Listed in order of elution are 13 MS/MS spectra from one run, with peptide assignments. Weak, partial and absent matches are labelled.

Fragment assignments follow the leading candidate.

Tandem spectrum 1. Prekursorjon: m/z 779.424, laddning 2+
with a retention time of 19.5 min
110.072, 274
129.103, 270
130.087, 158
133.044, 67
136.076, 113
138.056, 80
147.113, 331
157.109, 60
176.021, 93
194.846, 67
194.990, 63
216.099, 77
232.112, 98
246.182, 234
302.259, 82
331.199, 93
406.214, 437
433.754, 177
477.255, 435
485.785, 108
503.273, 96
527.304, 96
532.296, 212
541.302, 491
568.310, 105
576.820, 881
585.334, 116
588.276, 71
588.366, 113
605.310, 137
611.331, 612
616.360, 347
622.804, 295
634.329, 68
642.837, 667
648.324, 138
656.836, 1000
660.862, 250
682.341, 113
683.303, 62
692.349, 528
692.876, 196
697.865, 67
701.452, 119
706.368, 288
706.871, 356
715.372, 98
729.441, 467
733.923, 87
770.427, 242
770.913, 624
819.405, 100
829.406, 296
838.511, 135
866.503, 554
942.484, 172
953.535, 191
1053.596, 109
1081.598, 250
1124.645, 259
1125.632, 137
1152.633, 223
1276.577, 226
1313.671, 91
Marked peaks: 147.113 y1 +K; 246.182 y2 +V; 406.214 y3 +C(+57.02); 477.255 y4 +A; 605.310 y5 +Q; 692.349 y6 +S; 829.406 y7 +H; 942.484 y8 +L; 503.273 b4; 616.360 b5 +I; 729.441 b6 +L; 866.503 b7 +H; 433.754 b7 2+; 953.535 b8 +S; 1081.598 b9 +Q; 541.302 b9 2+; 1152.633 b10 +A; 576.820 b10 2+; 656.836 b11 2+ +C(+57.02); 706.368 b12 2+ +V; 129.103 y1-H2O; 130.087 y1-NH3; 1313.671 y11-NH3; 532.296 b9-H2O 2+; 568.310 b10-NH3 2+; 648.324 b11-NH3 2+; 588.366 a5; 701.452 a6; 838.511 a7; 1053.596 a9; 1124.645 a10; 770.913 parent-NH3 2+; 216.099 int. SQ; 110.072 imm. H; 133.044 imm. C(cam); 706.871 b12 2+ 13C
Candidates, best first:
- RAQFILHSQAC(+57.02)VK, high, 99%

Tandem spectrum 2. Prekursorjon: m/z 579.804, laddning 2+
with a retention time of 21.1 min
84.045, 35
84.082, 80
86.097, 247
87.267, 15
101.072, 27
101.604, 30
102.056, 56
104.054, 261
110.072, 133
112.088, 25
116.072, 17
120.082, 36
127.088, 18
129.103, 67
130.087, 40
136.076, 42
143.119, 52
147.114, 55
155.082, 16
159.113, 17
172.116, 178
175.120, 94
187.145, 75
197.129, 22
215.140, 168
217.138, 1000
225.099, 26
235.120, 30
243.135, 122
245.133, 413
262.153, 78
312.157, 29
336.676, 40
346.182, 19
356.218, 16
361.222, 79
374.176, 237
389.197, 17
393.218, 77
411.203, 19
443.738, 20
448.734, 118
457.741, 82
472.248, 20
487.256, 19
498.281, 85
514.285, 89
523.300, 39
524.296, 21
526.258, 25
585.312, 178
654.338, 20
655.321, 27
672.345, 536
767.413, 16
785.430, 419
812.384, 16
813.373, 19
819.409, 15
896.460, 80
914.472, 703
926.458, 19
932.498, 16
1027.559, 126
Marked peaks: 175.120 y1 +R; 262.153 y2 +S; 361.222 y3 +V; 498.281 y4 +H; 585.312 y5 +S; 672.345 y6 +S; 336.676 y6 2+; 785.430 y7 +L; 393.218 y7 2+; 914.472 y8 +E; 457.741 y8 2+; 1027.559 y9 +L; 514.285 y9 2+; 245.133 b2 +ML; 374.176 b3 +E; 487.256 b4 +L; 654.338 y6-H2O; 655.321 y6-NH3; 767.413 y7-H2O; 896.460 y8-H2O; 448.734 y8-H2O 2+; 217.138 a2; 346.182 a3; 215.140 int. LE-CO; 225.099 int. SH; 243.135 int. LE; 356.218 int. LEL; 411.203 int. SSHV; 84.045 imm. E-H2O; 86.097 imm. L/I; 102.056 imm. E; 104.054 imm. M; 110.072 imm. H; 112.088 imm. R-NH3
Candidates, best first:
- MLELSSHVSR, high, 99%

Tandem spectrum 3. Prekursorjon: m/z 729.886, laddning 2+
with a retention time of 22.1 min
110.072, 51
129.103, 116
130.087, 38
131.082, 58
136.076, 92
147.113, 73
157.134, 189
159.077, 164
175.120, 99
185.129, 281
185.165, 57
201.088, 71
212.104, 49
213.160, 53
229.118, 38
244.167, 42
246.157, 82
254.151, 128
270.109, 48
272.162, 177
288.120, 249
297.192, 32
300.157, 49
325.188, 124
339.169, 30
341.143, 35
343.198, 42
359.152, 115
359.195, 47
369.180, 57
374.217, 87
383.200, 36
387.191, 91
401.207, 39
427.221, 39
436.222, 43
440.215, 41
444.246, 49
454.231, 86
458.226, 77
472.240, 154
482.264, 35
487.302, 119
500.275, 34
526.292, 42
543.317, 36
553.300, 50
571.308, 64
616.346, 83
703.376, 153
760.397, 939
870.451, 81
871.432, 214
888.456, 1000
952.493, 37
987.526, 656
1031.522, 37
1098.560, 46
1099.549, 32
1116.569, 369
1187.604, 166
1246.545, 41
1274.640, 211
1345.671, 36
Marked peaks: 175.120 y1 +R; 246.157 y2 +A; 374.217 y3 +Q; 487.302 y4 +L; 616.346 y5 +E; 703.376 y6 +S; 760.397 y7 +G; 888.456 y8 +Q; 987.526 y9 +V; 1116.569 y10 +E; 1187.604 y11 +A; 1274.640 y12 +S; 1345.671 y13 +A; 185.129 b2 +LA; 272.162 b3 +S; 343.198 b4 +A; 472.240 b5 +E; 571.308 b6 +V; 870.451 y8-H2O; 871.432 y8-NH3; 436.222 y8-NH3 2+; 1098.560 y10-H2O; 1099.549 y10-NH3; 254.151 b3-H2O; 325.188 b4-H2O; 454.231 b5-H2O; 553.300 b6-H2O; 157.134 a2; 244.167 a3; 444.246 a5; 543.317 a6; 131.082 int. AS-CO; 159.077 int. AS; 201.088 int. AE; 229.118 int. EV; 270.109 int. SAE-H2O; 288.120 int. SAE; 300.157 int. AEV; 387.191 int. SAEV; 458.226 int. SELQ
Candidates, best first:
- LASAEVQGSELQAR, high, 99%

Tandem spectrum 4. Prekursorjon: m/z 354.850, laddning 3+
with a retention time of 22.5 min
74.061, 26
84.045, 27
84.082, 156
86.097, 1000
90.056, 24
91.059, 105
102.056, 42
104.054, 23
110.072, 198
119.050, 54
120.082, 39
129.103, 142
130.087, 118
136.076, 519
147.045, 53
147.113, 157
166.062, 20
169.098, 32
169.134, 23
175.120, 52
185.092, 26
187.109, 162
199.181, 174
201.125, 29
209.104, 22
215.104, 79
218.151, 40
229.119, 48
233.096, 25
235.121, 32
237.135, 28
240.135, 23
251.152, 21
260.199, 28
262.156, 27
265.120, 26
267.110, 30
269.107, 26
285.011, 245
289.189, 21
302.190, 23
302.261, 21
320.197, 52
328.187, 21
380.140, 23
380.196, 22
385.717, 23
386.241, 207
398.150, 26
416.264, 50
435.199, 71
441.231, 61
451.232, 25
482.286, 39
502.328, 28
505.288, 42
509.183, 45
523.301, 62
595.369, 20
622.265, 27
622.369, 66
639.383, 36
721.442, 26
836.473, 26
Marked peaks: 147.113 y1 +K; 74.061 y1 2+; 260.199 y2 +L; 502.328 y4 +EL; 639.383 y5 +H; 320.197 y5 2+; 385.717 y6 2+ +M; 129.103 y1-H2O; 130.087 y1-NH3; 622.369 y5-NH3; 441.231 y7-H2O 2+; 265.120 a2; 267.110 int. HE; 269.107 int. MH; 380.140 int. EMH-H2O; 380.196 int. HEL; 398.150 int. EMH; 84.045 imm. E-H2O; 84.082 imm. K-NH3; 86.097 imm. L/I; 102.056 imm. E; 104.054 imm. M; 110.072 imm. H; 136.076 imm. Y
Candidates, best first:
- YEMHELLK, high, 98%

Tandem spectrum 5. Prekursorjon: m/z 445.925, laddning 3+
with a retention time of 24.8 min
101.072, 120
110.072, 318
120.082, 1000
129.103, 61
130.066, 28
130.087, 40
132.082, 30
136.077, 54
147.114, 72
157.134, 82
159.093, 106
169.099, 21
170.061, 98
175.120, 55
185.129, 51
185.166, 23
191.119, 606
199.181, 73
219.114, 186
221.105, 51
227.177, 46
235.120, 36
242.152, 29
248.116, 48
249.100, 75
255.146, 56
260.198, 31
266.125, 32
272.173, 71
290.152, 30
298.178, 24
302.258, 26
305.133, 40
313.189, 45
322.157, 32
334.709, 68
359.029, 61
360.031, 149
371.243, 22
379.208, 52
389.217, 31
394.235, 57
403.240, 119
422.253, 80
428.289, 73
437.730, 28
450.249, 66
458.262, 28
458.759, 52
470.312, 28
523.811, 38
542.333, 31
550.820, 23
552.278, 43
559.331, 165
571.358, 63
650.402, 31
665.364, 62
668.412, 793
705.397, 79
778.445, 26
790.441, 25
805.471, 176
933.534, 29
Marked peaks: 175.120 y1 +R; 272.173 y2 +P; 371.243 y3 +V; 470.312 y4 +V; 571.358 y5 +T; 668.412 y6 +P; 334.709 y6 2+; 805.471 y7 +H; 933.534 y8 +Q; 523.811 y9 2+ +L; 559.331 y10 2+ +A; 219.114 b2 +AF; 290.152 b3 +A; 403.240 b4 +L; 255.146 y2-NH3; 650.402 y6-H2O; 394.235 y7-H2O 2+; 458.262 y8-H2O 2+; 458.759 y8-NH3 2+; 550.820 y10-NH3 2+; 191.119 a2; 157.134 int. AL-CO; 185.129 int. AL; 235.120 int. HP; 242.152 int. LQ; 266.125 int. QH; 298.178 int. PTV; 313.189 int. ALQ; 379.208 int. LQH; 450.249 int. ALQH; 101.072 imm. Q; 110.072 imm. H; 120.082 imm. F
Candidates, best first:
- AFALQHPTVVPR, high, 99%

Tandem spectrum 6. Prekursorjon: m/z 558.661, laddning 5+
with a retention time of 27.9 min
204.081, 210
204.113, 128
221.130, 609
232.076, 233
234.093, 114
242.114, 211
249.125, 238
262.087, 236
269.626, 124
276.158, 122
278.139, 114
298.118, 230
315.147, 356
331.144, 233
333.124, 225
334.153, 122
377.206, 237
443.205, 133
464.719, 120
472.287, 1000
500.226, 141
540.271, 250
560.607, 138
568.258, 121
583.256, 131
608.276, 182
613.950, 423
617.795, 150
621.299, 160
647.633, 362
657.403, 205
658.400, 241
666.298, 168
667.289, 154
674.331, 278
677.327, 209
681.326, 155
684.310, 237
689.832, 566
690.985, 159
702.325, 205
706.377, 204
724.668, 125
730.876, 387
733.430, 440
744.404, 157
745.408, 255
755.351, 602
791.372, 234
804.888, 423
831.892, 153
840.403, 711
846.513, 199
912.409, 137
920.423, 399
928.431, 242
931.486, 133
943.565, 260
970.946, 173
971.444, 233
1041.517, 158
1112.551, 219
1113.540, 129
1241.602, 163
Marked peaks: 276.158 y2 +EK; 377.206 y3 +T; 540.271 y4 +Y; 677.327 y5 +H; 791.372 y6 +N; 928.431 y7 +H; 464.719 y7 2+; 1041.517 y8 +L; 1112.551 y9 +A; 1241.602 y10 +E; 621.299 y10 2+; 689.832 y11 2+ +H; 755.351 y12 2+ +M; 804.888 y13 2+ +V; 840.403 y14 2+ +A; 560.607 y14 3+; 920.423 y15 2+ +C(+57.02); 613.950 y15 3+; 970.946 y16 2+ +T; 647.633 y16 3+; 315.147 b2 +WQ; 443.205 b3 +Q; 500.226 b4 +G; 702.325 b6 +TT; 681.326 y11-NH3 2+; 831.892 y14-NH3 2+; 298.118 b2-NH3; 684.310 b6-H2O; 674.331 a6; 204.081 int. C(+57.02)A-CO; 221.130 int. TF-CO; 232.076 int. C(+57.02)A; 234.093 int. TC(+57.02)-CO; 249.125 int. TF; 262.087 int. TC(+57.02); 331.144 int. C(+57.02)AV; 333.124 int. TC(+57.02)A; 971.444 y16 2+ 13C
Candidates, best first:
- WQQGTTFTC(+57.02)AVMHEALHNHYTEK, high, 99%

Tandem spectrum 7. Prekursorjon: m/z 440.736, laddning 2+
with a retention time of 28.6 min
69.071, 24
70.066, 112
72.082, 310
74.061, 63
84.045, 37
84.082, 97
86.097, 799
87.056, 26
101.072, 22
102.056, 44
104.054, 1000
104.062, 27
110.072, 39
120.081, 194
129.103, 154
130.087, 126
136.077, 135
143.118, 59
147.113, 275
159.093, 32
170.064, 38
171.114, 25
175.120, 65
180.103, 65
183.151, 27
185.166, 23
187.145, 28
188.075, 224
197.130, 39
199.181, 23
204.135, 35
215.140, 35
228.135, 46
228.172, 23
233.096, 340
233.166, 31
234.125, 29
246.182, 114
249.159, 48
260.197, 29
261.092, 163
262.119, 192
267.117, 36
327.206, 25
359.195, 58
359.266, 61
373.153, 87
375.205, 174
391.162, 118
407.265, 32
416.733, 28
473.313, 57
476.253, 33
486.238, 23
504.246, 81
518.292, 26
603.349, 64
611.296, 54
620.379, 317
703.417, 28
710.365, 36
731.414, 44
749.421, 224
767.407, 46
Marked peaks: 147.113 y1 +K; 246.182 y2 +V; 359.266 y3 +L; 473.313 y4 +N; 620.379 y5 +F; 749.421 y6 +E; 261.092 b2 +ME; 129.103 y1-H2O; 130.087 y1-NH3; 228.172 y2-H2O; 603.349 y5-NH3; 731.414 y6-H2O; 233.096 a2; 228.135 int. NL; 234.125 int. FN-CO; 262.119 int. FN; 327.206 int. NLV; 373.153 int. EFN-H2O; 375.205 int. FNL; 391.162 int. EFN; 504.246 int. EFNL; 72.082 imm. V; 84.045 imm. E-H2O; 84.082 imm. K-NH3; 86.097 imm. L/I; 87.056 imm. N; 102.056 imm. E; 104.054 imm. M; 120.081 imm. F
Candidates, best first:
- MEFNLVK, high, 99%

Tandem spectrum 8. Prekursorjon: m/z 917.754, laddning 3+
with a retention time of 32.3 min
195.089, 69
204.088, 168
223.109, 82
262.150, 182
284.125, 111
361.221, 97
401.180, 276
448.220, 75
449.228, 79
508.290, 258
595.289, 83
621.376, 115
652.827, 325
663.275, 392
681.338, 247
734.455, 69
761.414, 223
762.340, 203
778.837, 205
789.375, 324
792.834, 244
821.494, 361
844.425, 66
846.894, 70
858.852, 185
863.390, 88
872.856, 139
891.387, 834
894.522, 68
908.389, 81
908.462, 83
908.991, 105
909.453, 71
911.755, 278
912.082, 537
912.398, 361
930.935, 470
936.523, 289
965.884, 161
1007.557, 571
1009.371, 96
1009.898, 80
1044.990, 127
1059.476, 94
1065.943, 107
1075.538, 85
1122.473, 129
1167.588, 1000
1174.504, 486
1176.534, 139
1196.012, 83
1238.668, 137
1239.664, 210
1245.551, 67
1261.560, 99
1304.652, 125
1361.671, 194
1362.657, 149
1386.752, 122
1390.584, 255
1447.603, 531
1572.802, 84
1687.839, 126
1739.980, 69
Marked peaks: 262.150 y2 +SR; 361.221 y3 +V; 508.290 y4 +F; 621.376 y5 +I; 734.455 y6 +L; 821.494 y7 +S; 936.523 y8 +D; 1007.557 y9 +A; 1167.588 y10 +C(+57.02); 1304.652 y11 +H; 652.827 y11 2+; 1361.671 y12 +G; 681.338 y12 2+; 789.375 y14 2+ +SE; 846.894 y15 2+ +D; 930.935 y17 2+ +PA; 1044.990 y19 2+ +VE; 401.180 b3 +RED; 663.275 b5 +FD; 762.340 b6 +V; 891.387 b7 +E; 1059.476 b9 +PA; 1174.504 b10 +D; 1390.584 b12 +SE; 1447.603 b13 +G; 792.834 b14 2+ +H; 872.856 b15 2+ +C(+57.02); 965.884 b17 2+ +AD; 1065.943 b19 2+ +SL; 1122.473 b20 2+ +I; 1196.012 b21 2+ +F; 1245.551 b22 2+ +V; 863.390 a7; 911.755 parent-H2O 3+; 912.082 parent-NH3 3+; 195.089 int. GH; 284.125 int. PAD
Candidates, best first:
- REDFDVEPADSEGHC(+57.02)ADSLIFVSR, high, 99%

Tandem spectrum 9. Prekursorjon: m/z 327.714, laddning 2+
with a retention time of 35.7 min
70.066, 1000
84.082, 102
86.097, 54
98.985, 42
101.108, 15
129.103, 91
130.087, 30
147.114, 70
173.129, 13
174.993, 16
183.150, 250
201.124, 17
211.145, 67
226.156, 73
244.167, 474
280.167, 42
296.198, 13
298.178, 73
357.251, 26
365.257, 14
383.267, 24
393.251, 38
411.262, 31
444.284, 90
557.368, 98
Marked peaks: 444.284 y5; 211.145 b2 +LP; 183.150 a2; 70.066 imm. P; 86.097 imm. L/I
Candidates, best first:
- LPVGGVL, low, 55%

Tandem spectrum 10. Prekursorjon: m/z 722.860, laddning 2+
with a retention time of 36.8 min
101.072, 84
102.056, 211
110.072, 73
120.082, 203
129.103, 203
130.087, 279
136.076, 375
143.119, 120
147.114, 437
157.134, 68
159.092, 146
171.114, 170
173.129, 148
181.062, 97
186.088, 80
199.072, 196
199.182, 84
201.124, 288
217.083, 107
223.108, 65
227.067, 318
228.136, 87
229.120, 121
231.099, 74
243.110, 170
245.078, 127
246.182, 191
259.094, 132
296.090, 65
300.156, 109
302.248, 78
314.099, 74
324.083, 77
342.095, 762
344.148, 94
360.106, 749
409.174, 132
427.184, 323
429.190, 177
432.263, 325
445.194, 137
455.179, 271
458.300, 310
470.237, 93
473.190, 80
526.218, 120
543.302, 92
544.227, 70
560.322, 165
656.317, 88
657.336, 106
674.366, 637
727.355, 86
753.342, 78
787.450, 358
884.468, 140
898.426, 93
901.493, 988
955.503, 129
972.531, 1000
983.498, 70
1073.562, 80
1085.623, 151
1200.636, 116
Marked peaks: 147.114 y1 +K; 246.182 y2 +V; 432.263 y3 +W; 560.322 y4 +Q; 674.366 y5 +N; 787.450 y6 +I; 901.493 y7 +N; 972.531 y8 +A; 1085.623 y9 +L; 1200.636 y10 +D; 245.078 b2 +ED; 360.106 b3 +D; 473.190 b4 +L; 544.227 b5 +A; 129.103 y1-H2O; 130.087 y1-NH3; 657.336 y5-NH3; 884.468 y7-NH3; 955.503 y8-NH3; 227.067 b2-H2O; 342.095 b3-H2O; 455.179 b4-H2O; 526.218 b5-H2O; 753.342 b7-H2O; 102.056 a1; 217.083 a2; 445.194 a4; 186.088 int. AN; 201.124 int. DL-CO; 228.136 int. NI; 229.120 int. DL; 243.110 int. NQ; 300.156 int. DLA; 344.148 int. DDL; 429.190 int. NQW; 470.237 int. NINQ; 101.072 imm. Q; 159.092 imm. W
Candidates, best first:
- EDDLANINQWVK, high, 99%

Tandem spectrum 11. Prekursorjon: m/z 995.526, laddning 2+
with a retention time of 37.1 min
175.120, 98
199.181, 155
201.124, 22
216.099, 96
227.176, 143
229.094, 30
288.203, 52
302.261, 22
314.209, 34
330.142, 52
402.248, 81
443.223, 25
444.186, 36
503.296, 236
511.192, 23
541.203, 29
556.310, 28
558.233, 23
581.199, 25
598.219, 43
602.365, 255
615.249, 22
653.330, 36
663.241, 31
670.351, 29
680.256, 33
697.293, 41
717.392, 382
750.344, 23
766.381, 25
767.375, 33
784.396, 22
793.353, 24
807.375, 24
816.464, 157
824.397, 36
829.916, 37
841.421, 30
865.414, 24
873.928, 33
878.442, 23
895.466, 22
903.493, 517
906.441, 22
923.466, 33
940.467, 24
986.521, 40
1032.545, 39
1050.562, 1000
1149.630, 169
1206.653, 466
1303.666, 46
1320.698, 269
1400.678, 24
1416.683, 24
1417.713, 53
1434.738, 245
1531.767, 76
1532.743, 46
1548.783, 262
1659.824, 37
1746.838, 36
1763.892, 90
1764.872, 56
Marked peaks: 175.120 y1 +R; 288.203 y2 +L; 402.248 y3 +N; 503.296 y4 +T; 602.365 y5 +V; 717.392 y6 +D; 816.464 y7 +V; 903.493 y8 +S; 1050.562 y9 +F; 1149.630 y10 +V; 1206.653 y11 +G; 1320.698 y12 +N; 1434.738 y13 +N; 1548.783 y14 +N; 227.176 b2 +IL; 314.209 b3 +S; 556.310 b5 +QN; 670.351 b6 +N; 784.396 b7 +N; 841.421 b8 +G; 1032.545 y9-H2O; 1303.666 y12-NH3; 1417.713 y13-NH3; 1531.767 y14-NH3; 1659.824 y15-NH3; 829.916 y15-H2O 2+; 1746.838 y16-NH3; 873.928 y16-NH3 2+; 653.330 b6-NH3; 766.381 b7-H2O; 767.375 b7-NH3; 824.397 b8-NH3; 923.466 b9-NH3; 199.181 a2; 986.521 parent-H2O 2+; 201.124 int. LS; 216.099 int. SQ; 229.094 int. NN; 330.142 int. SQN; 443.223 int. LSQN; 444.186 int. SQNN
Candidates, best first:
- ILSQNNNGVFSVDVTNLR, high, 99%

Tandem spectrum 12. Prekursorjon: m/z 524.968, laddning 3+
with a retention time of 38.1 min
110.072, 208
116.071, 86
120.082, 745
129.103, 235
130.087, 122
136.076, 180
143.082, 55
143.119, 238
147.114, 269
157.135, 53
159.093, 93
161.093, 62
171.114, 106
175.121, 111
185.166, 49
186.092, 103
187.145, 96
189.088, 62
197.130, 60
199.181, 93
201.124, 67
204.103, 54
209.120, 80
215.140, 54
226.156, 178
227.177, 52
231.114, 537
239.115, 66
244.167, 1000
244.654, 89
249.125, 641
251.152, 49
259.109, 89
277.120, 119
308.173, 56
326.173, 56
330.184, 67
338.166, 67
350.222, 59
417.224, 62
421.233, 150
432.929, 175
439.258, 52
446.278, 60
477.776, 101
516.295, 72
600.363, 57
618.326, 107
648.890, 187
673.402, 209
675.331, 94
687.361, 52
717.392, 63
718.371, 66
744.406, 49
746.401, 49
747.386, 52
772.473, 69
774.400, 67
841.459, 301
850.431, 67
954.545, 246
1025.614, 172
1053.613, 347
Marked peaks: 147.114 y1 +K; 244.167 y2 +P; 600.363 y10 2+; 648.890 y11 2+ +P; 432.929 y11 3+; 277.120 b2 +EF; 129.103 y1-H2O; 130.087 y1-NH3; 226.156 y2-H2O; 259.109 b2-H2O; 675.331 b5-H2O; 338.166 b5-H2O 2+; 774.400 b6-H2O; 249.125 a2; 326.173 int. PLD; 417.224 int. PYR; 439.258 int. PLDL; 516.295 int. PYRV; 120.082 imm. F; 136.076 imm. Y
Candidates, best first:
- EFPYRVPLDLVPK, fairly high, 90%

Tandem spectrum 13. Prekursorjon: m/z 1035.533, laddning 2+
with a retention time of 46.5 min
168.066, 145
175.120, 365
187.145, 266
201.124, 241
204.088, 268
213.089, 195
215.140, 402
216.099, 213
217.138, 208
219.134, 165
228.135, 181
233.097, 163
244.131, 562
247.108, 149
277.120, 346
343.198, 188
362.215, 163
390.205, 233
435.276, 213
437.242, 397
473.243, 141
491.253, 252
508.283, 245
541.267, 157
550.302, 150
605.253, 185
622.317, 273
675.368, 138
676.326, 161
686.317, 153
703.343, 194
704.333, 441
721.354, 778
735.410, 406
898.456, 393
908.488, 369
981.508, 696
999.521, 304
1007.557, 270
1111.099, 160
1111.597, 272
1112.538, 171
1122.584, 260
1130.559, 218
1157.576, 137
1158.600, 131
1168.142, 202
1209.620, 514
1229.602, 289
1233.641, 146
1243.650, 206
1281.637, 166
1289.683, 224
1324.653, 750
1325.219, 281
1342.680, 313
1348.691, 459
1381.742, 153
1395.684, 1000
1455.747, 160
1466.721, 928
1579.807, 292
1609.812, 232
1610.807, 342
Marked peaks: 175.120 y1 +R; 435.276 y3 +LF; 550.302 y4 +D; 908.488 y8; 1007.557 y9 +V; 1122.584 y10 +D; 1209.620 y11 +S; 1324.653 y12 +D; 1395.684 y13 +A; 1466.721 y14 +A; 1579.807 y15 +L; 215.140 b2 +TL; 491.253 b4 +FE; 675.368 b6 +LA; 473.243 b4-H2O; 187.145 a2; 390.205 int. LFE
Candidates, best first:
- TLFELAADSDVSTAVDLFR, high, 99%

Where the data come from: Sample: Equus caballus. Alcian Blue precipitation of mucus from cell-free BALF, resolubilisation, dialysis, FASP with Lys-C/trypsin digestion, C18 StageTip desalting; nano-LC (PepMap C18, 50 cm) on Q Exactive HF, data-dependent top-15, label-free quantification. Recorded for this sample: material: airway mucus from bronchoalveolar lavage fluid; extract: Alcian Blue precipitated mucus pellet, FASP tryptic digest. The proteins had been digested by trypsin. Instrument used: Q Exactive HF. Fragmentation used: HCD.